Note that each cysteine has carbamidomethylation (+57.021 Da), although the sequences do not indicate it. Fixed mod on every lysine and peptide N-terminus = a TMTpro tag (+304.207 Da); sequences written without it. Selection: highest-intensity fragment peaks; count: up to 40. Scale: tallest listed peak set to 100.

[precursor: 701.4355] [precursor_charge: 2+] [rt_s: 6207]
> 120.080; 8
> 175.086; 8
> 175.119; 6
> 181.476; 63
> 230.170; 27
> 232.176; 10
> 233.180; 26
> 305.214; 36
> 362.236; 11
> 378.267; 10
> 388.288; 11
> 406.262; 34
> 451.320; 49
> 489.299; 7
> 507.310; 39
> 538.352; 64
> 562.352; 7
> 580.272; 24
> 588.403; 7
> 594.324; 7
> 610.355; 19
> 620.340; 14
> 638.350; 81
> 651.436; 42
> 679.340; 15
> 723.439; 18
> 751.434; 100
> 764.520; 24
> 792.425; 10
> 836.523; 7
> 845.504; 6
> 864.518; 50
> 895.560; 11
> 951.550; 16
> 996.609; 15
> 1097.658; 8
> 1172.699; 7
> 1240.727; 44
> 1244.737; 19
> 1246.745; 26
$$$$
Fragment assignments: 751.434 b4, 638.350 b3, 538.352 y2, 864.518 b5, 451.320 y1, 651.436 y3, 507.310 b2, 305.214 cleaved tag, 406.262 b1, 764.520 y4, 610.355 a3, 723.439 a4, 951.550 b6, 996.609 y6, 620.340 b3-H2O, 895.560 y5, 378.267 a1, 836.523 a5, 489.299 b2-H2O
Hits:
1. TTMLLSK (0.99)
Modified residues: only the fixed ones
Elemental formula: C50[13C]14H114N10[15N]4O17S
Error: +0.4 ppm
Bond coverage: 6 of 6

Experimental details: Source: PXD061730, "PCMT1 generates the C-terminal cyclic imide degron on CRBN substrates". Organisms in this study: Homo sapiens and Mus musculus. The sample: run type: fraction series; material: hippocampus; tmt channels: wild type and Crbn knockout mice (4 each); fraction: 7. The sample was digested using trypsin. Mass spectrometer Orbitrap Eclipse, fragmentation HCD.